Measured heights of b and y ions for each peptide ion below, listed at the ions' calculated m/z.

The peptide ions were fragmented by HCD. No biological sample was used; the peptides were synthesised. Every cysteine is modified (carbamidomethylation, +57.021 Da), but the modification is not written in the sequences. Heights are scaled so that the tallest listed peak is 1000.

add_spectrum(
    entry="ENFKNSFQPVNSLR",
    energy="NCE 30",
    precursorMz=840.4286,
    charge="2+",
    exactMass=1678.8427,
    ms2=[(175.119,207,"y1"),(244.093,331,"b2"),(288.203,19,"y2"),(375.235,64,"y3"),(391.161,130,"b3"),(489.278,128,"y4"),(519.256,37,"b4"),(633.299,87,"b5"),(645.352,271,"y11 2+"),(685.399,1000,"y6"),(718.886,212,"y12 2+"),(720.331,39,"b6"),(775.907,79,"y13 2+"),(813.458,327,"y7"),(867.400,33,"b7"),(960.526,349,"y8"),(995.458,92,"b8"),(1047.558,524,"y9"),(1161.601,899,"y10"),(1289.696,118,"y11")]
)

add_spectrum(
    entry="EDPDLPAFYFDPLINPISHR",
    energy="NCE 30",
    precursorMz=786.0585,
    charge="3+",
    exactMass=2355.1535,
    ms2=[(175.119,52,"y1"),(245.077,117,"b2"),(305.177,60,"y5 2+"),(312.178,30,"y2"),(362.198,46,"y6 2+"),(399.210,96,"y3"),(418.741,21,"y7 2+"),(457.157,85,"b4"),(512.294,17,"y4"),(523.809,208,"y9 2+"),(570.241,229,"b5"),(581.322,46,"y10 2+"),(609.347,344,"y5"),(654.857,34,"y11 2+"),(723.390,422,"y6"),(736.388,99,"y12 2+"),(809.922,146,"y13 2+"),(836.474,143,"y7"),(845.441,60,"y14 2+"),(893.967,1000,"y15 2+"),(949.558,20,"y8"),(950.509,88,"y16 2+"),(1008.023,35,"y17 2+"),(1046.611,658,"y9"),(1056.549,61,"y18 2+"),(1161.637,189,"y10"),(1308.706,144,"y11"),(1471.769,62,"y12"),(1618.838,19,"y13")]
)

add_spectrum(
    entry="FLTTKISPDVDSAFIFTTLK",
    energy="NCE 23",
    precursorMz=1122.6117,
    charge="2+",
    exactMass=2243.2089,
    ms2=[(361.245,41,"y3"),(462.292,45,"y4"),(463.255,135,"b4"),(591.350,376,"b5"),(609.361,149,"y5"),(704.434,1000,"b6"),(791.466,864,"b7"),(891.488,189,"y16 2+"),(891.969,67,"b16 2+"),(942.012,167,"y17 2+"),(1003.546,152,"b9"),(1027.582,219,"y9"),(1102.614,46,"b10"),(1142.609,50,"y10"),(1217.641,164,"b11"),(1241.678,145,"y11"),(1453.757,585,"y13"),(1540.789,607,"y14"),(1653.873,247,"y15")]
)

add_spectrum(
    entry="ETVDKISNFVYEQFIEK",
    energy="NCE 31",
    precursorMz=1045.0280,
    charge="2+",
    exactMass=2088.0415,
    ms2=[(147.113,529,"y1"),(231.098,179,"b2"),(276.155,958,"y2"),(389.239,673,"y3"),(445.193,164,"b4"),(536.308,575,"y4"),(573.288,234,"b5"),(686.372,1000,"b6"),(773.404,201,"b7"),(793.409,218,"y6"),(822.935,226,"y13 2+"),(880.449,156,"y14 2+"),(956.472,997,"y7"),(1055.541,432,"y8"),(1133.584,267,"b10"),(1202.609,252,"y9"),(1316.652,238,"y10"),(1403.684,768,"y11"),(1516.768,487,"y12")]
)

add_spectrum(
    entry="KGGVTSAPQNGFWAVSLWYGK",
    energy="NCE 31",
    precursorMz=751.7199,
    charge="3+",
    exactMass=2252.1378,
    ms2=[(147.113,177,"y1"),(186.124,54,"b2"),(204.134,267,"y2"),(342.214,61,"b4"),(367.198,472,"y3"),(426.734,306,"y7 2+"),(443.261,49,"b5"),(470.746,44,"b10 2+"),(499.257,499,"b11 2+"),(530.293,35,"b6"),(553.277,419,"y4"),(572.791,48,"b12 2+"),(601.330,786,"b7"),(665.831,138,"b13 2+"),(701.349,143,"b14 2+"),(753.393,713,"y6"),(778.388,39,"y13 2+"),(826.442,222,"b9"),(852.461,1000,"y7"),(923.499,754,"y8"),(940.485,157,"b10"),(997.506,396,"b11"),(1006.007,50,"y18 2+"),(1109.578,562,"y9"),(1144.575,389,"b12")]
)

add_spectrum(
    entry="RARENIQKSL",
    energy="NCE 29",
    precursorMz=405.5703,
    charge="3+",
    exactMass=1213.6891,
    ms2=[(132.102,182,"y1"),(219.134,179,"y2"),(257.148,16,"b4 2+"),(314.170,49,"b5 2+"),(347.229,29,"y3"),(370.712,85,"b6 2+"),(434.741,260,"b7 2+"),(498.789,1000,"b8 2+"),(542.305,128,"b9 2+")]
)

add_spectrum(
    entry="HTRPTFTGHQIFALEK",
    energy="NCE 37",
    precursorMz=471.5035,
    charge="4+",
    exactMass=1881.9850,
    ms2=[(147.113,780,"y1"),(239.114,145,"b2"),(276.155,315,"y2"),(297.161,45,"b5 2+"),(304.176,50,"y5 2+"),(345.842,249,"b9 3+"),(388.528,980,"b10 3+"),(389.239,195,"y3"),(395.215,62,"b3"),(421.219,138,"b7 2+"),(426.223,202,"b11 3+"),(449.730,599,"b8 2+"),(460.277,310,"y4"),(475.246,52,"b12 3+"),(518.260,765,"b9 2+"),(582.289,808,"b10 2+"),(593.315,70,"b5"),(607.345,453,"y5"),(638.831,240,"b11 2+"),(712.365,130,"b12 2+"),(720.429,86,"y6"),(740.384,124,"b6"),(747.884,72,"b13 2+"),(841.432,79,"b7"),(898.453,1000,"b8"),(1035.512,126,"b9")]
)

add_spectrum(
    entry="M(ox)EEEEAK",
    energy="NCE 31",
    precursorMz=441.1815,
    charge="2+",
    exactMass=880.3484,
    ms2=[(147.113,1000,"y1"),(218.150,1000,"y2"),(347.193,197,"y3"),(476.235,254,"y4"),(605.278,701,"y5"),(734.320,585,"y6")]
)

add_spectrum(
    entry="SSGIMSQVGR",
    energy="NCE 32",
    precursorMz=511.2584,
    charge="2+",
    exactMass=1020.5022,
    ms2=[(175.071,103,"b2"),(175.119,54,"y1"),(232.093,169,"b3"),(232.140,77,"y2"),(331.209,60,"y3"),(339.174,24,"y6 2+"),(345.177,80,"b4"),(395.716,10,"y7 2+"),(459.267,76,"y4"),(476.217,9,"b5"),(546.299,525,"y5"),(677.340,1000,"y6"),(691.308,5,"b7"),(790.424,82,"y7"),(847.445,280,"y8"),(934.477,13,"y9")]
)

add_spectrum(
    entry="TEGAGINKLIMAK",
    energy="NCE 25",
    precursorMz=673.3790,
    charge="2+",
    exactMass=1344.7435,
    ms2=[(147.113,285,"y1"),(218.150,182,"y2"),(231.098,190,"b2"),(288.119,100,"b3"),(349.190,222,"y3"),(359.156,62,"b4"),(462.274,123,"y4"),(529.823,95,"y10 2+"),(558.334,1000,"y11 2+"),(622.855,225,"y12 2+"),(817.496,184,"y7"),(884.484,99,"b9"),(930.581,72,"y8"),(987.602,268,"y9"),(997.568,204,"b10"),(1115.661,428,"y11"),(1128.608,161,"b11"),(1199.645,181,"b12")]
)

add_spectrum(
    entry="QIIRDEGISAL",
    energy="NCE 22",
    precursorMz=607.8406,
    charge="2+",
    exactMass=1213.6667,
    ms2=[(132.102,698,"y1"),(203.139,536,"y2"),(242.150,223,"b2"),(290.171,654,"y3"),(506.775,456,"b9 2+"),(812.426,166,"b7"),(925.510,1000,"b8"),(973.531,355,"y9"),(1012.542,560,"b9"),(1083.579,313,"b10")]
)

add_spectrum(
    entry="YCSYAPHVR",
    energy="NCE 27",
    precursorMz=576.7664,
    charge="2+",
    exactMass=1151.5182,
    ms2=[(175.119,67,"y1"),(274.187,30,"y2"),(324.101,280,"b2"),(411.133,105,"b3"),(411.246,12,"y3"),(415.219,30,"y7 2+"),(495.235,232,"y8 2+"),(508.299,437,"y4"),(574.197,8,"b4"),(579.336,236,"y5"),(645.234,14,"b5"),(742.399,259,"y6"),(829.432,1000,"y7"),(989.462,87,"y8")]
)

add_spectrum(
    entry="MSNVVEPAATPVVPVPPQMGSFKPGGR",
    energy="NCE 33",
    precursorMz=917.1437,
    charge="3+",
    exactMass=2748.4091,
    ms2=[(175.119,37,"y1"),(219.080,43,"b2"),(232.140,12,"y2"),(289.162,10,"y3"),(333.123,367,"b3"),(386.215,191,"y4"),(432.191,323,"b4"),(514.310,32,"y5"),(531.260,101,"b5"),(532.769,23,"y10 2+"),(581.295,130,"y11 2+"),(629.822,1000,"y12 2+"),(660.302,82,"b6"),(661.378,17,"y6"),(727.882,104,"y14 2+"),(748.410,26,"y7"),(777.417,65,"y15 2+"),(805.432,65,"y8"),(875.477,95,"y17 2+"),(899.429,28,"b9"),(936.472,55,"y9"),(961.519,13,"y19 2+"),(1045.564,72,"y21 2+"),(1064.531,24,"y10"),(1159.620,15,"y23 2+"),(1161.583,79,"y11"),(1258.636,479,"y12"),(1259.645,241,"b25 2+"),(1357.704,22,"y13"),(1454.757,727,"y14"),(1553.826,61,"y15"),(1749.947,118,"y17")]
)

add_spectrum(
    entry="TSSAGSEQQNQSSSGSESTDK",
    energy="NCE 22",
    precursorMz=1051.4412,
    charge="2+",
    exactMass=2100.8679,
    ms2=[(147.113,136,"y1"),(262.140,222,"y2"),(363.187,210,"y3"),(450.219,611,"y4"),(579.262,246,"y5"),(620.252,219,"b7"),(723.316,511,"y7"),(748.311,322,"b8"),(810.348,469,"y8"),(876.369,395,"b9"),(878.367,629,"y17 2+"),(913.885,442,"y18 2+"),(957.401,1000,"y19 2+"),(984.412,897,"y10"),(990.412,241,"b10"),(1112.470,381,"y11"),(1118.471,636,"b11"),(1226.513,506,"y12"),(1354.572,365,"y13"),(1379.567,172,"b14"),(1482.630,377,"y14")]
)